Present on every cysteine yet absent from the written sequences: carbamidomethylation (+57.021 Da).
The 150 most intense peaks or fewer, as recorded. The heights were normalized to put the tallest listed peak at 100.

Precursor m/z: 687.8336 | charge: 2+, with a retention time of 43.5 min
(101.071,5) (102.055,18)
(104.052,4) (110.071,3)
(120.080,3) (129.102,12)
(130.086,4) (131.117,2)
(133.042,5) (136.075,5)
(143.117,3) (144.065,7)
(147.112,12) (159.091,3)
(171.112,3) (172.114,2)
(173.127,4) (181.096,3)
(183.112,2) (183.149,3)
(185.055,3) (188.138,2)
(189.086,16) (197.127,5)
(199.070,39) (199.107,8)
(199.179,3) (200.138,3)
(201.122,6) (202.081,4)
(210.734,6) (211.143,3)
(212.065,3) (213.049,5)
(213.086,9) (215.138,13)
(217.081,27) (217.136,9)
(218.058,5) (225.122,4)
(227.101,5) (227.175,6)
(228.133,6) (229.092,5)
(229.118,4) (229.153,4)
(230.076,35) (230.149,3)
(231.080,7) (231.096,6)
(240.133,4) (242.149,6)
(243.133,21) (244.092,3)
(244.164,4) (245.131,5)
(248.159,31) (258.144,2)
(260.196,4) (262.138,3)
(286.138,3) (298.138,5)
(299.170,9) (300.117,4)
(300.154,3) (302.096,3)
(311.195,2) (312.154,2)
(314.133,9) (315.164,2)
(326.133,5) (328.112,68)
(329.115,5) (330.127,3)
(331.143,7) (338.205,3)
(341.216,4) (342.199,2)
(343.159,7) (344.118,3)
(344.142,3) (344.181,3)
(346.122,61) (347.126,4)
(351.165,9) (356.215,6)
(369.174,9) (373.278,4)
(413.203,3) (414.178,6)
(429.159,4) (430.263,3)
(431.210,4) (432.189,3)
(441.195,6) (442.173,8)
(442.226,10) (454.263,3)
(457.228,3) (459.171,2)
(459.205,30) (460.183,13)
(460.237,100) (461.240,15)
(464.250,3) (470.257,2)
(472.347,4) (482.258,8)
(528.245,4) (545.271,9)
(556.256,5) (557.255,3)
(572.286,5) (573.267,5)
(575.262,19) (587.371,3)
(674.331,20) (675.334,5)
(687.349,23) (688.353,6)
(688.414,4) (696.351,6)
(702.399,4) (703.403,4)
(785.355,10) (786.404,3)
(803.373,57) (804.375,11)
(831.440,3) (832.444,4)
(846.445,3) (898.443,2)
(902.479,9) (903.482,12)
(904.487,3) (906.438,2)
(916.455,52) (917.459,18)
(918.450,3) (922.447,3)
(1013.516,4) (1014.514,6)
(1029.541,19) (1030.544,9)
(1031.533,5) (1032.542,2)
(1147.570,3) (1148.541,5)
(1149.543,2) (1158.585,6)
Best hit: DTELIEVDPDTK
Posterior probability: 99%
Modifications: none; Molecular formula: C58H95N13O25; Theoretical neutral mass: 1373.6562 Da; Bond coverage: 9 of 11; From protein: Small ribosomal subunit protein eS17 (LOC116303643, A0A6P8IRT2); Position in protein: 92-103; Termini: one end was not made by the enzyme
Explained peaks:
y4: 460.237
b3-18: 328.112
b3: 346.122
y7: 803.373
y8: 916.455
b2-18: 199.070
y2: 248.159
b4: 459.205
b2: 217.081
internal-EL: 243.133
y6: 674.331
y9: 1029.541
y5: 575.262
imm(E): 102.055
y8 iso1: 917.459
a2: 189.086
y4 iso1: 461.240
internal-EL-28: 215.138
y1: 147.112
y1-18: 129.102
y7 iso1: 804.375
y4-18: 442.226
y7-18: 785.355
y9 iso1: 1030.544
internal-DP: 213.086
internal-PDT: 314.133
internal-LI: 227.175
internal-TE: 231.096
b4-18: 441.195
internal-EV-28: 201.122
y10: 1158.585
internal-ELI: 356.215
b3-18 iso1: 329.115
b5: 572.286
internal-EVD-18: 326.133
y6 iso1: 675.334
a4: 431.210
y1-17: 130.086
internal-EL-18: 225.122
internal-EV: 229.118
b3 iso1: 347.126
internal-DPDT: 429.159
internal-LI-28: 199.179
y2-18: 230.149
internal-IEVD: 457.228
internal-TEL: 344.181
internal-EVD: 344.142
internal-ELI-18: 338.205
internal-VDP: 312.154
y8-18: 898.443
internal-IEV: 342.199

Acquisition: Taxon: Actinia fragacea. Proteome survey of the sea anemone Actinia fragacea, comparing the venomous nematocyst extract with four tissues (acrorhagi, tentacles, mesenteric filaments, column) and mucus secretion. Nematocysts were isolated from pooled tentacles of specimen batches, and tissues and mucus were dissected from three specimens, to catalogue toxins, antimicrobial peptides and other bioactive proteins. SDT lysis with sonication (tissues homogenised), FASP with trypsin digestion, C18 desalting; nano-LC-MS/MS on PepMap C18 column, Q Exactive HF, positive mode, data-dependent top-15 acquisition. Recorded for this sample: extract: SDT buffer protein extract, trypsin digest. The enzyme used for digestion was trypsin. Acquired on Q Exactive HF with HCD.